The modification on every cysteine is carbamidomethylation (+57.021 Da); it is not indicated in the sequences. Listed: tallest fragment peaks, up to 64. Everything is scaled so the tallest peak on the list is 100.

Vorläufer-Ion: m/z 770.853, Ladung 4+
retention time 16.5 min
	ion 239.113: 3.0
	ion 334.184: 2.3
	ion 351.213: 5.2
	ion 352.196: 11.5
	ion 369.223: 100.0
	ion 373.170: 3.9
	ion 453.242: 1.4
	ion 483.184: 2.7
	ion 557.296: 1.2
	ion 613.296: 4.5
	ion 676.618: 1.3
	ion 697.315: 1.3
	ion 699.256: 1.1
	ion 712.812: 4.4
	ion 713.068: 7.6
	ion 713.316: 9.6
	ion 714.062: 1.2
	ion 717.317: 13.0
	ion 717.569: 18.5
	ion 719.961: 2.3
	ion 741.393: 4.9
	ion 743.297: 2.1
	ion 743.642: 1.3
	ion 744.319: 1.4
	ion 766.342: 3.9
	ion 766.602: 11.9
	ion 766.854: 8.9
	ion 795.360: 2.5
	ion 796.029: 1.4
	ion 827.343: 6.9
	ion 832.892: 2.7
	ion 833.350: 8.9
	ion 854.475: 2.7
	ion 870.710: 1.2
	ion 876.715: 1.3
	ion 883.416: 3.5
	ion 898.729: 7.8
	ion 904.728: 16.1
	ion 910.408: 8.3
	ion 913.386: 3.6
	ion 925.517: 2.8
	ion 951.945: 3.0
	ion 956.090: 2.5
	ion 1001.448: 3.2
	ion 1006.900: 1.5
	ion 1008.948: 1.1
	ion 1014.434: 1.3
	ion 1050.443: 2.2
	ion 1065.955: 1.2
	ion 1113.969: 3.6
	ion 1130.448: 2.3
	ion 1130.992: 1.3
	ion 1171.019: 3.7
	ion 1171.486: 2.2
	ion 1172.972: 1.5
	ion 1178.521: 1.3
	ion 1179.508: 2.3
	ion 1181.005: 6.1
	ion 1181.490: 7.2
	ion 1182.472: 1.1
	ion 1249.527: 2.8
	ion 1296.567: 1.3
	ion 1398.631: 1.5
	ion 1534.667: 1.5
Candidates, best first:
1) TLHTEDTDHQHTASHGEEEALKEDPPR | very high, 99%
Mods: none | Explained intensity: 72% | Protein match: GATOR2 complex protein WDR59 (WDR59, Q6PJI9) | Position in protein: 348-374 | Observed mass: 3079.383 Da | Residues the ladder does not order: T1-L2, E5-D6, T7-D8, S14-E19, E23-D24, P25-R27
Ions assigned: y3 369.223, y25^4 13C 717.569, b24^3 904.728, y25^4 717.317, precursor-NH3^4 766.602, b3 352.196, precursor-NH3^4 13C 766.854, y24^3 910.408, y3-H2O 351.213, y6 741.393, y5 613.296, int(KED) 373.170, precursor-H2O^4 766.342, b8 913.386, b20^2 1113.969, y16^2 883.416, int(HT) 239.113, y17^2 951.945, y8 925.517, y7 854.475, y15^2 832.892, int(HTED) 483.184, y21^3 795.360, y25^3 956.090, b3-H2O 334.184, b9 1050.443, b4 453.242, b13^2 744.319, b6 697.315, b10 1178.521, y23^3 876.715

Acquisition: The sample was sourced from Homo sapiens. Cleaved with trypsin. The fragmentation method was HCD.